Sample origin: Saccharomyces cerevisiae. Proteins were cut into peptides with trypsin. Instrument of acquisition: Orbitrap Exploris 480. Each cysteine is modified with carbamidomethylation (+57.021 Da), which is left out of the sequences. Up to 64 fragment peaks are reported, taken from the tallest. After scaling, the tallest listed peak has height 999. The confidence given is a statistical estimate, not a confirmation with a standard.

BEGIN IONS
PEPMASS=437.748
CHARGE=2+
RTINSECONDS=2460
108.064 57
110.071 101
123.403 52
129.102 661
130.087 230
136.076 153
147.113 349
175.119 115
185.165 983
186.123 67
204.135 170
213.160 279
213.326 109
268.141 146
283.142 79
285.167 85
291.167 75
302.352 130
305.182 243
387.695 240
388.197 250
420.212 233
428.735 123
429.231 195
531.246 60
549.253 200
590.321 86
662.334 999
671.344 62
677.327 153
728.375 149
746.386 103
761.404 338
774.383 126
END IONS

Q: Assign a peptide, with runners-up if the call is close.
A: IVLEDGTK (almost certain, 99%)

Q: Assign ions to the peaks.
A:
662.334  y6
185.165  a2
129.102  y1-H2O
147.113  y1
761.404  y7
213.160  b2
305.182  y3
420.212  y4
130.087  y1-NH3
549.253  y5
429.231  p-NH3(2+)
728.375  b7
531.246  y5-H2O